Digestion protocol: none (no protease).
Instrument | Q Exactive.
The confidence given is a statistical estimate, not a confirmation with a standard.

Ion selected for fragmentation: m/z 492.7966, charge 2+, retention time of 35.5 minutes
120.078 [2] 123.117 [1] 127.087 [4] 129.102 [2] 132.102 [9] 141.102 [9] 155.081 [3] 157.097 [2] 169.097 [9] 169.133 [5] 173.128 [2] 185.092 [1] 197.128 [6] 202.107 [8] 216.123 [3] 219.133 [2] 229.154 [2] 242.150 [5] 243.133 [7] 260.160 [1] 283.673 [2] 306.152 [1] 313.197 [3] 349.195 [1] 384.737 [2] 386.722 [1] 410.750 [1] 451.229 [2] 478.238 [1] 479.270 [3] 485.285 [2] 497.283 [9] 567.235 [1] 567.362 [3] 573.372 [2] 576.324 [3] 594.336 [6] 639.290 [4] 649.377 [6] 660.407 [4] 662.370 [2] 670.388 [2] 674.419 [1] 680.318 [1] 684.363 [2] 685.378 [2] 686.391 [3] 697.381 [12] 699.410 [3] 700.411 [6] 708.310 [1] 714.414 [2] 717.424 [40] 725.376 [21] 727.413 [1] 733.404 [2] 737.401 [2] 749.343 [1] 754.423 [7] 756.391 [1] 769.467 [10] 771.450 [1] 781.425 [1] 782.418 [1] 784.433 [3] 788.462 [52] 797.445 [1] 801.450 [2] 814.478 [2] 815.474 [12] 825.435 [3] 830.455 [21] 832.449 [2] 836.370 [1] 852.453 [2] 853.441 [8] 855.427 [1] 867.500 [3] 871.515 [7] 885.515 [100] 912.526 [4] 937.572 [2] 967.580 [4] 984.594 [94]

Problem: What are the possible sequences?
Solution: VPAGSLRTAL, 0.99

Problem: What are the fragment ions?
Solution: 885.515 [y9+]; 788.462 [y8+]; 717.424 [y7+]; 132.102 [y1+]; 197.128 [b2+]; 169.133 [a2+]; 660.407 [y6+]; 699.410 [y7-H2O+]; 867.500 [y9-H2O+]; 573.372 [y5+]

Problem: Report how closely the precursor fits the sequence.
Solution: The theoretical value, m/z 492.7955, yields a relative error of +2.3 ppm.

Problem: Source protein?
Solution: BICD family-like cargo adapter 1 (BICDL1, Q6ZP65), residues 410 to 419.